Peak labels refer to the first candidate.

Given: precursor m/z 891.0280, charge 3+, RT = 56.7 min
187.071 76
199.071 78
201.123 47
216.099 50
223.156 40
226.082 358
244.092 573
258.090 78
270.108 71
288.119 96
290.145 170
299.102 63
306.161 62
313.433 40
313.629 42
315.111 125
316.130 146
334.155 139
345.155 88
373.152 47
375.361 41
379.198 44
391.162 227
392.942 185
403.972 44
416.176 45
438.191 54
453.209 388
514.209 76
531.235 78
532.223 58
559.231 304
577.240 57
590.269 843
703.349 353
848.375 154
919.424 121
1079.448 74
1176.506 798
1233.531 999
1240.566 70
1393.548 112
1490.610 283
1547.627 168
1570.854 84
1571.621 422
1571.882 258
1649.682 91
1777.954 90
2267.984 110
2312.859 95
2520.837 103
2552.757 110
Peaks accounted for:
| m/z | ion |
|---|---|
| 290.145 | y2 +DR |
| 453.209 | y3 +Y |
| 590.269 | y4 +H |
| 703.349 | y5 +I |
| 919.424 | y7 +SE |
| 1079.448 | y8 +C[+57.0215] |
| 1176.506 | y9 +P |
| 1233.531 | y10 +G |
| 1393.548 | y11 +C[+57.0215] |
| 1490.610 | y12 +P |
| 1547.627 | y13 +G |
| 244.092 | b2 +EN |
| 391.162 | b3 +F |
| 577.240 | b4 +W |
| 226.082 | b2-H2O |
| 373.152 | b3-H2O |
| 559.231 | b4-H2O |
| 216.099 | a2 |
| 187.071 | internal GE |
| 258.090 | internal PC[+57.0215] |
| 270.108 | internal GET-H2O |
| 288.119 | internal GET |
| 306.161 | internal FW-CO |
| 315.111 | internal GPC[+57.0215] |
| 316.130 | internal WE |
| 334.155 | internal FW |
Ranking:
#1 ENFWEMGETGPC[+57.0215]GPC[+57.0215]SEIHYDR (confidence 0.99)
Modified residues: carbamidomethylation on C12 and carbamidomethylation on C15 | Chemical formula: C113H159N31O39S3 | Precursor error: +1.8 ppm | Matched intensity: 72% | Bonds covered: 14 of 21 | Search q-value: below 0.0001 | Observed mass: 2670.062 Da

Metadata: The biological source of the sample is Schistosoma mansoni. Sample conditions: material: esophageal fragment; time: adult, 45 days after mouse infection. The protein sample was treated with trypsin for digestion.